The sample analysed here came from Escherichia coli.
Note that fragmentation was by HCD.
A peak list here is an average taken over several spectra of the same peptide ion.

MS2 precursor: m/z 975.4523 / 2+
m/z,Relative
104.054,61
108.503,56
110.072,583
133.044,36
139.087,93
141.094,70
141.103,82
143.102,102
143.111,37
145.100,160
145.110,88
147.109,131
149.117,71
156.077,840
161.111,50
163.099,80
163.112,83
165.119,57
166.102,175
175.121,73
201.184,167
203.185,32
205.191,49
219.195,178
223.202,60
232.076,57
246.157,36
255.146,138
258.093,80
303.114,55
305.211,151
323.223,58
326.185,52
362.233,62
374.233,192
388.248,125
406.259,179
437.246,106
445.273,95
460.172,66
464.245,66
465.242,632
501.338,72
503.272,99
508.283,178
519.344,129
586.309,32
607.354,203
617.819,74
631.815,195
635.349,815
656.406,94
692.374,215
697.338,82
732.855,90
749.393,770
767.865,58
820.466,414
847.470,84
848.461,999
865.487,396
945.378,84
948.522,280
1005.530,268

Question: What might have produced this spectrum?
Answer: [+304.2054]-TIHSFDPC[+57.0215]MAC[+57.0215]AVH, secure, 99%

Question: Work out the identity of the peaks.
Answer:
ion	m/z
Imm-M	104.054
Imm-H	110.072
Imm-C(cam)	133.044
y1	156.077
y2	255.146
internal AC[+57.0215]A	303.114
whole tag	305.211
y3	326.185
b1	406.259
internal PC[+57.0215]MA	460.172
b2-H2O	501.338
b2	519.344
b8++	631.815
b3	656.406
b9++	697.338
b10++	732.855
y8	945.378
b6	1005.530